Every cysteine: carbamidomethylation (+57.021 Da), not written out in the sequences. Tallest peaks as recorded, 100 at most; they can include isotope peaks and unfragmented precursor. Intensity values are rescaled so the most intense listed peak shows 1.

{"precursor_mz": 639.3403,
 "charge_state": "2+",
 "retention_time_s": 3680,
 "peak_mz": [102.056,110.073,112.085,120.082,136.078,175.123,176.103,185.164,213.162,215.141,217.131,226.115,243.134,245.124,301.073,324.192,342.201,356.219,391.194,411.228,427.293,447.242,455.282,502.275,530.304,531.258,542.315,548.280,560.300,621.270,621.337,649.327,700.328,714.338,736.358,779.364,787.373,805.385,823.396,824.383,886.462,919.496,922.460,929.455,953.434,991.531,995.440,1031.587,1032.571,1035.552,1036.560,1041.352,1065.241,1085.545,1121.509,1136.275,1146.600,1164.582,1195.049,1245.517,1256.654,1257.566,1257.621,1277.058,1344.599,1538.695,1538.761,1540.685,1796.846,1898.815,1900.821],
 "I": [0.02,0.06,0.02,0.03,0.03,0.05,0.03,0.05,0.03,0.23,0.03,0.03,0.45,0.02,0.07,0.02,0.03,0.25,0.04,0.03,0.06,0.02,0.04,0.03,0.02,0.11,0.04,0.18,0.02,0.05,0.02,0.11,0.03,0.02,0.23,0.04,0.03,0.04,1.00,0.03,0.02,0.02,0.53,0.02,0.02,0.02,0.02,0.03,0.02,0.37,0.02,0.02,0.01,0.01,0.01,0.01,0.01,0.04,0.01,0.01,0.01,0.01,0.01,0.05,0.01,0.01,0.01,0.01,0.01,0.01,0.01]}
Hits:
#1 LELVSSTPFER: confident
Modifications: none; Matched intensity: 77%; Backbone bonds with an ion: 7 of 10; Measured neutral mass: 1276.666 Da; Order not fixed by the main ion series: P8-R11
Peak identities: 112.085 (immonium R-NH3) | 120.082 (immonium F) | 215.141 (a2) | 243.134 (b2) | 324.192 (internal ELV-H2O) | 342.201 (internal ELV) | 356.219 (b3) | 427.293 (a4) | 455.282 (b4) | 531.258 (y4-NH3) | 542.315 (b5) | 548.280 (y4) | 649.327 (y5) | 736.358 (y6) | 805.385 (y7-H2O) | 823.396 (y7) | 922.460 (y8) | 1035.552 (y9) | 1036.560 (y9 13C) | 1085.545 (b10-H2O) | 1164.582 (y10)

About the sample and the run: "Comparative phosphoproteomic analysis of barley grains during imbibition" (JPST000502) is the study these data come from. Recorded for this sample: organism: Hordeum vulgare; strain: Golden Promise; material: embryo; extract: phosphopeptide enrichment (HAMMOC, titania). Protein cleavage by trypsin. Which instrument? TripleTOF 5600.